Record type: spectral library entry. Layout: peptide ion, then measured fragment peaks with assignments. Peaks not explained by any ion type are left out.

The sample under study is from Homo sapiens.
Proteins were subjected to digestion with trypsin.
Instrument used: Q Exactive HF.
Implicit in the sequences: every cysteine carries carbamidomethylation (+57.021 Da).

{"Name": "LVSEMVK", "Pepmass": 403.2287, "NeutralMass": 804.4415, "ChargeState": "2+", "mzs": [129.1025,130.0863,147.1130,185.1647,213.1607,244.6257,246.1811,348.1224,377.2204,488.2460,593.2921,692.3542], "intensities": [78,17,67,100,11,10,14,36,17,20,59,11], "ion": ["y1-H2O","y1-NH3","y1","a2","b2","y4-H2O^2+","y2","internal SEM","y3","y4-H2O","y5","y6"]}
Estimated probability: 98%

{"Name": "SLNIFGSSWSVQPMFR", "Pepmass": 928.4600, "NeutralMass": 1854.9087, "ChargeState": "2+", "mzs": [120.0815,173.1283,175.1186,201.1231,315.1660,428.2489,550.2798,864.4362,1137.5436], "intensities": [30,28,42,42,100,22,91,37,29], "ion": ["imm. F","a2","y1","b2","b3","b4","y4","y7","y9"]}
Estimated probability: 99%